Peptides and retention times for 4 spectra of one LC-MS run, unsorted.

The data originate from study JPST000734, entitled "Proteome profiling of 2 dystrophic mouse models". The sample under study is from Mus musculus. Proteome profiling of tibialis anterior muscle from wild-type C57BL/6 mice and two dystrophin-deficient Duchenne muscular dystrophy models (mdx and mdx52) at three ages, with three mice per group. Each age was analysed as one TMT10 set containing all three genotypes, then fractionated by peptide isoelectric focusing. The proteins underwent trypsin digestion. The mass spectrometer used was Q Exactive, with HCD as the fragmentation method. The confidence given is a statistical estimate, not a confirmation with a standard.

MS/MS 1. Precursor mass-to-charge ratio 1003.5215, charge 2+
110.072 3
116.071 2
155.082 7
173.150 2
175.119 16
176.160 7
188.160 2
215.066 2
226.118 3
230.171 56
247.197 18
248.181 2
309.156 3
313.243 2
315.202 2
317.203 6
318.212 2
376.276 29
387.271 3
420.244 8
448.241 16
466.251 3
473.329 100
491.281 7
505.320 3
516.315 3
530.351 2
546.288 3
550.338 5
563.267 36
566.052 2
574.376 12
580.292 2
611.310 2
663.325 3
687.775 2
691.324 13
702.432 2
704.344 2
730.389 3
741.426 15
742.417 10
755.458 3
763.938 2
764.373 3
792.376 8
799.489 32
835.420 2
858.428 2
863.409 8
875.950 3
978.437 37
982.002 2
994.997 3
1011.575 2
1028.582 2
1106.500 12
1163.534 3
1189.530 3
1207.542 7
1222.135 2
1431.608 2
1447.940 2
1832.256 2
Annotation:
376.276 → y1
473.329 → y2
574.376 → y3
702.432 → y5
799.489 → y6
448.241 → b1
563.267 → b2
691.324 → b3
792.376 → b4
863.409 → b5
978.437 → b6
1106.500 → b7
1207.542 → b8
1011.575 → y8-NH3
1189.530 → b8-H2O
420.244 → a1
663.325 → a3
764.373 → a4
835.420 → a5
994.997 → precursor-NH3^2+
155.082 → internal PG
226.118 → internal PGA
230.171 → cleaved tag
First choice: [TMT6plex]-W[Dioxidation]DQTADQTPGATPK[TMT6plex] [fairly high]
RT (min): 33.1

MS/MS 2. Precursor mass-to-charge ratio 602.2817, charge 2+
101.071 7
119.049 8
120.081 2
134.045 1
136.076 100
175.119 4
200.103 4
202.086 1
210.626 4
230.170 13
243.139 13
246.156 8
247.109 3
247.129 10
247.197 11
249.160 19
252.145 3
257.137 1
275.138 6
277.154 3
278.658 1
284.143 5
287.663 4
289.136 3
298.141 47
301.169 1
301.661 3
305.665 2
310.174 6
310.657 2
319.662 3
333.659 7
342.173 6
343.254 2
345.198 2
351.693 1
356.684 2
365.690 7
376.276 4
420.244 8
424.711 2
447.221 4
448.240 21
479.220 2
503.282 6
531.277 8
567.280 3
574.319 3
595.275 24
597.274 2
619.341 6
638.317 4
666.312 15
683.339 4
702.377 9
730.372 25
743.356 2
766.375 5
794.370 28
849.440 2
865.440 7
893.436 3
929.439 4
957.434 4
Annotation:
134.045 → y1
247.129 → y2
448.240 → b1
595.275 → b2
666.312 → b3
794.370 → b4
957.434 → b5
531.277 → b2-CH4SO
730.372 → b4-CH4SO
893.436 → b5-CH4SO
420.244 → a1
567.280 → a2
638.317 → a3
766.375 → a4
929.439 → a5
200.103 → internal AQ
249.160 → internal YI-CO
277.154 → internal YI
101.071 → immonium Q
136.076 → immonium Y
230.170 → cleaved tag
First choice: [TMT6plex]-W[Dioxidation]M[Oxidation]AQYID [fairly high]
RT (min): 46.3

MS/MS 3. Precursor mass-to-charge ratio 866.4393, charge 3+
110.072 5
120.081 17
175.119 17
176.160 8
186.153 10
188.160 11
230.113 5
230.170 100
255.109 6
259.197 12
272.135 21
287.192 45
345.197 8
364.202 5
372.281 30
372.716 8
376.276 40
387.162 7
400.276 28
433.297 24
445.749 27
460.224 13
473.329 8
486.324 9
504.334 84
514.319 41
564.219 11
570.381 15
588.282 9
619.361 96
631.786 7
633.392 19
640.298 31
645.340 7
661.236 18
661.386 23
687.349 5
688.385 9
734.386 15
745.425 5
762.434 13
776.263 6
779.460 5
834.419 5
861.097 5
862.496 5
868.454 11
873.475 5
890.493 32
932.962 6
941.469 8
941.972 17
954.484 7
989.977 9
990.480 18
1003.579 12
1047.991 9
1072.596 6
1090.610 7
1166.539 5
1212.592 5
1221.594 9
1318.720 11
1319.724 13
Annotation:
376.276 → y1
433.297 → y2
504.334 → y3
619.361 → y4
734.386 → y5
445.749 → y6^2+
640.298 → y9^2+
287.192 → b1
400.276 → b2
514.319 → b3
661.386 → b4
762.434 → b5
890.493 → b6
1003.579 → b7
1090.610 → b8
1318.720 → b10
989.977 → b15^2+
631.786 → y9-NH3^2+
1072.596 → b8-H2O
259.197 → a1
372.281 → a2
486.324 → a3
633.392 → a4
862.496 → a6
230.113 → internal TQ
272.135 → internal DR
387.162 → internal DRN[Deamidated]
120.081 → immonium F
230.170 → cleaved tag
990.480 → b15^2+ isotope
1319.724 → b10 isotope
First choice: [TMT6plex]-GINFTQLSIDNC[Carbamidomethyl]DRN[Deamidated]DAGK[TMT6plex] [fairly high]
RT (min): 47.5

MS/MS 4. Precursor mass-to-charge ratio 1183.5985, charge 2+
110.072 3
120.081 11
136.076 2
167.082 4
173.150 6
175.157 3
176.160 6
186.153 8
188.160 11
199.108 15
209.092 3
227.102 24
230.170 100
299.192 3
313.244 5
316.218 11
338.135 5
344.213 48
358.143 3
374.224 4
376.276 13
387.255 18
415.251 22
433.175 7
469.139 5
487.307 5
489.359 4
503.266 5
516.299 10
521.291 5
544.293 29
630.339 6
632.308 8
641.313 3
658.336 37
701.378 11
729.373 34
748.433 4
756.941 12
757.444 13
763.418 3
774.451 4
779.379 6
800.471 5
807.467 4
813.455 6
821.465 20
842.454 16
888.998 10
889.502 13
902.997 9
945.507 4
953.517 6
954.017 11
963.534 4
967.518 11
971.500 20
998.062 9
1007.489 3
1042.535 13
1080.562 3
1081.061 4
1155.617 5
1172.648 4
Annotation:
433.175 → y4
344.213 → b1
415.251 → b2
544.293 → b3
658.336 → b4
729.373 → b5
842.454 → b6
971.500 → b7
1042.535 → b8
1155.617 → b9
756.941 → b10^2+
821.465 → b11^2+
902.997 → b12^2+
967.518 → b13^2+
1080.562 → b15^2+
641.313 → b4-NH3
748.433 → b10-NH3^2+
316.218 → a1
387.255 → a2
516.299 → a3
630.339 → a4
701.378 → a5
199.108 → internal EP-CO
209.092 → internal EP-H2O
227.102 → internal EP
358.143 → internal PEM
487.307 → internal K[TMT6plex]E
136.076 → immonium Y
230.170 → cleaved tag
757.444 → b10^2+ isotope
1081.061 → b15^2+ isotope
First choice: [TMT6plex]-NAENAIEALK[TMT6plex]EYEPEMG [high]
RT (min): 56.5